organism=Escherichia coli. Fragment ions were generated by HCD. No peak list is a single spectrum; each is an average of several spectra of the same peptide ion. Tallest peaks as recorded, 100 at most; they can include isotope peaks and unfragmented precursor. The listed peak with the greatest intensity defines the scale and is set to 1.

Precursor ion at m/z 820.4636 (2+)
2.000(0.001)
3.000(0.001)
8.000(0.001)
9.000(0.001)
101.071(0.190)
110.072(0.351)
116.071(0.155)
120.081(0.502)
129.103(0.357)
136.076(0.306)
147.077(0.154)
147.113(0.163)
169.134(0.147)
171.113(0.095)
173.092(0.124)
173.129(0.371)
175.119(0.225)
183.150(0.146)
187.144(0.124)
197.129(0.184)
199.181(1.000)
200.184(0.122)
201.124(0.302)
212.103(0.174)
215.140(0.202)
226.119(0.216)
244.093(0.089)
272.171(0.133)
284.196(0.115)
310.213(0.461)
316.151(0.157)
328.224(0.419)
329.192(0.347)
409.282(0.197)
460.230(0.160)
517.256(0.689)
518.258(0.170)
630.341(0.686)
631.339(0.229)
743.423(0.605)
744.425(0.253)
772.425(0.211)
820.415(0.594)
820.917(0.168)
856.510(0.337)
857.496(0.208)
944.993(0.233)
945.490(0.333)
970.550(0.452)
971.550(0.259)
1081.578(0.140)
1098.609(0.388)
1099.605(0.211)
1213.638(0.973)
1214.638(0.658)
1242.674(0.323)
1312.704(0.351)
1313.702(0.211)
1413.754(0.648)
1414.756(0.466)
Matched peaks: 175.119 = y1 +R; 272.171 = y2 +P; 329.192 = y3 +G; 460.230 = y4 +M; 517.256 = y5 +G; 630.341 = y6 +L; 743.423 = y7 +I; 856.510 = y8 +L; 970.550 = y9 +N; 1098.609 = y10 +Q; 1213.638 = y11 +D; 1312.704 = y12 +V; 1413.754 = y13 +T; 328.224 = b3 +IIT; 1081.578 = y10-NH3; 310.213 = b3-H2O; 409.282 = b4-H2O; 199.181 = a2; 171.113 = internal LG; 173.129 = internal TV-CO; 187.144 = internal IT-CO; 197.129 = internal IT-H2O; 201.124 = internal TV; 215.140 = internal IT; 244.093 = internal DQ; 284.196 = internal ILG; 316.151 = internal TVD; 101.071 = Imm-Q; 200.184 = a2 iso1; 518.258 = y5 iso1; 631.339 = y6 iso1; 744.425 = y7 iso1; 971.550 = y9 iso1; 1099.605 = y10 iso1; 1214.638 = y11 iso1; 1313.702 = y12 iso1; 1414.756 = y13 iso1
Suggested sequence: IITVDQNLILGMGPR, confident
Modifications: none
Chemical formula: C72H126N20O21S
Intensity explained: 72%
Bond coverage: 13 of 14